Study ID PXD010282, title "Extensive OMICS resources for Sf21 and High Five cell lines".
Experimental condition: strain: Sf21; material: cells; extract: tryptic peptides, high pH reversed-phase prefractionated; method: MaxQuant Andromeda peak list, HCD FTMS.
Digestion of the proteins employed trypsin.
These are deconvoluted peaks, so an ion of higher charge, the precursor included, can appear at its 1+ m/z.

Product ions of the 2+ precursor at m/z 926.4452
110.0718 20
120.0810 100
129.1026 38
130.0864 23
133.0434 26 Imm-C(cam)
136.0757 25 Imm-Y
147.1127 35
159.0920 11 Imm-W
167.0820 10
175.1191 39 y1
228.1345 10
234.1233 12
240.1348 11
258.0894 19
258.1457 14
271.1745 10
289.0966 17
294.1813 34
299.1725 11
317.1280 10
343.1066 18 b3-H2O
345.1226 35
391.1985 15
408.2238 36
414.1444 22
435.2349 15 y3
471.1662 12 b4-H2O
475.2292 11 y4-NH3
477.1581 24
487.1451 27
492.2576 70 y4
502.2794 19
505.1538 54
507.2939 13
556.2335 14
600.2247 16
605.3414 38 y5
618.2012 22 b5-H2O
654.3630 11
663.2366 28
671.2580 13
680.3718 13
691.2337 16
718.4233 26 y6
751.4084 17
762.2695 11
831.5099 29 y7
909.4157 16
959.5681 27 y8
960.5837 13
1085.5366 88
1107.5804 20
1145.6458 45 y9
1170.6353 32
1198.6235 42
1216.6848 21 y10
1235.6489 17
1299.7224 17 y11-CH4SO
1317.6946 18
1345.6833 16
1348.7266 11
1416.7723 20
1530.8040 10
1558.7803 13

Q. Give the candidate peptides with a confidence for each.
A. EAC(+57.02)QM(+15.99)AWQLLLGPYR, 99%

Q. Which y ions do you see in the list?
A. y1, y3, y4, y5, y6, y7, y8, y9 and y10.